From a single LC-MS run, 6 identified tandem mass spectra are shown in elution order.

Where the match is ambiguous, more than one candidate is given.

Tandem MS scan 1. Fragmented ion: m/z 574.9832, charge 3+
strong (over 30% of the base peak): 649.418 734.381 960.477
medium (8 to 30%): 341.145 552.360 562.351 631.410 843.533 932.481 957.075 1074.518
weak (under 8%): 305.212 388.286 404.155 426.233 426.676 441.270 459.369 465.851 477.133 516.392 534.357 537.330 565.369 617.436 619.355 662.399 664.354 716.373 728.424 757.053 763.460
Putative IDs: {"VRYSLDPENPTK[+304.2071]": "good"}
Molecular formula: C70[13C]7H124N18[15N]2O24 | Theoretical neutral mass: 1721.9273 Da | Mass error: +0.3 ppm
Matched peaks: 305.212 cleaved tag | 341.145 internal-PEN | 534.357 y2-H2O | 619.355 b5 | 631.410 y3-H2O | 649.418 y3 | 716.373 b6-H2O | 734.381 b6 | 763.460 y4 | 932.481 a8 | 960.477 b8 | 1074.518 b9

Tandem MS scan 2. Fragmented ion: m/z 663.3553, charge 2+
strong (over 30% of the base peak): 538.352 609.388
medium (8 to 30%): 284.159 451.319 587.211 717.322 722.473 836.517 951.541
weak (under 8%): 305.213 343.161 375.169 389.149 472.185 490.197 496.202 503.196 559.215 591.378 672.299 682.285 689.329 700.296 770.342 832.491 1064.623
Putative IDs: {"TC[+57.0215]LDNLASK[+304.2071]": "firm"}
Molecular formula: C49[13C]7H97N13[15N]2O19S | Theoretical neutral mass: 1324.6981 Da | Mass error: -1.6 ppm
Matched peaks: 305.213 cleaved tag | 343.161 internal-LDN | 375.169 b3 | 389.149 internal-C[+57.0215]LD | 451.319 y1 | 472.185 b4-H2O | 490.197 b4 | 538.352 y2 | 587.211 b5-NH3 | 591.378 y3-H2O | 609.388 y3 | 689.329 a6 | 700.296 b6-NH3 | 717.322 b6 | 722.473 y4 | 770.342 b7-H2O | 836.517 y5 | 951.541 y6 | 1064.623 y7

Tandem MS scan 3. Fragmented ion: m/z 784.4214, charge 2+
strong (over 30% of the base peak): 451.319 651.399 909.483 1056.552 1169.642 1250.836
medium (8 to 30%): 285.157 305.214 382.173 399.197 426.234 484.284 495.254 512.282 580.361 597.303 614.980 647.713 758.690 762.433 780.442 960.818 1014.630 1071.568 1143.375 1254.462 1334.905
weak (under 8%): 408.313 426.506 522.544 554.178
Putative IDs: {"NIGNLFEEAEK[+304.2071]": "firm"}
Molecular formula: C63[13C]7H111N15[15N]2O23 | Theoretical neutral mass: 1566.8214 Da | Mass error: +4.3 ppm
Matched peaks: 285.157 b3 | 305.214 cleaved tag | 382.173 b4-NH3 | 399.197 b4 | 451.319 y1 | 484.284 a5 | 495.254 b5-NH3 | 512.282 b5 | 580.361 y2 | 651.399 y3 | 762.433 y4-H2O | 780.442 y4 | 909.483 y5 | 1056.552 y6 | 1169.642 y7

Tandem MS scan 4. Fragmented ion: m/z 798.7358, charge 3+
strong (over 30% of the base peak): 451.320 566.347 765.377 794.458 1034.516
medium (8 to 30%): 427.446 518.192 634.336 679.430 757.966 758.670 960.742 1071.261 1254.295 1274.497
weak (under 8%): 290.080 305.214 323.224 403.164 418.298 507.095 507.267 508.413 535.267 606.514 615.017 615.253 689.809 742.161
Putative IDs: {"[+304.2071]-DDVMPATYC[+57.0215]EIDLDK[+304.2071] selected as M+1": "firm"}
Molecular formula: C91[13C]14H167N19[15N]4O35S2 | Theoretical neutral mass: 2392.1787 Da
Matched peaks: 290.080 internal-C[+57.0215]E | 305.214 cleaved tag | 403.164 internal-C[+57.0215]EI | 451.320 y1 | 518.192 internal-C[+57.0215]EID | 535.267 b2 | 566.347 y2 | 634.336 b3 | 679.430 y3 | 765.377 b4 | 794.458 y4 | 1034.516 b7

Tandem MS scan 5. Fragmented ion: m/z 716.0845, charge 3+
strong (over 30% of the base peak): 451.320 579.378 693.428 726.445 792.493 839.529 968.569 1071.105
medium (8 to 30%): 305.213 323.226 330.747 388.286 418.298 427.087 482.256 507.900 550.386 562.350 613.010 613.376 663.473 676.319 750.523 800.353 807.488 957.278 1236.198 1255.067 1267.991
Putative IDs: {"[+304.2071]-LFQVHTFEIFQK[+304.2071] selected as M+1": "firm"}
Molecular formula: C91[13C]14H159N19[15N]4O24 | Theoretical neutral mass: 2144.2279 Da
Matched peaks: 305.213 cleaved tag | 418.298 b1 | 451.320 y1 | 562.350 y2-NH3 | 579.378 y2 | 693.428 b3 | 726.445 y3 | 792.493 b4 | 839.529 y4 | 968.569 y5

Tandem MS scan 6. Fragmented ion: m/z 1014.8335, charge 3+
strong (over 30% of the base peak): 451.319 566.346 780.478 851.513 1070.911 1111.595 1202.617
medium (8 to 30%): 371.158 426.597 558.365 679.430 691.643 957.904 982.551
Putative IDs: {"[+304.2071]-ERYMEEMADTADAIEMATLDK[+304.2071] selected as M+1": "good"}
Molecular formula: C116[13C]14H211N27[15N]4O45S3 | Theoretical neutral mass: 3040.4689 Da
Matched peaks: 451.319 y1 | 566.346 y2 | 679.430 y3 | 780.478 y4 | 851.513 y5 | 982.551 y6 | 1111.595 y7

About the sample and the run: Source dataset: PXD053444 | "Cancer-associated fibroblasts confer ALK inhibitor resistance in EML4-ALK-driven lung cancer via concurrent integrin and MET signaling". This one is from Homo sapiens. Sample details: run type: fraction series; extract: whole proteome (no phospho-enrichment); tmt channels: vehicle (DMSO) or ALK inhibitor (AL1), monoculture or coculture with fibroblasts, 4 replicates each; fraction: 08. Digestion: trypsin. Source instrument: Q Exactive.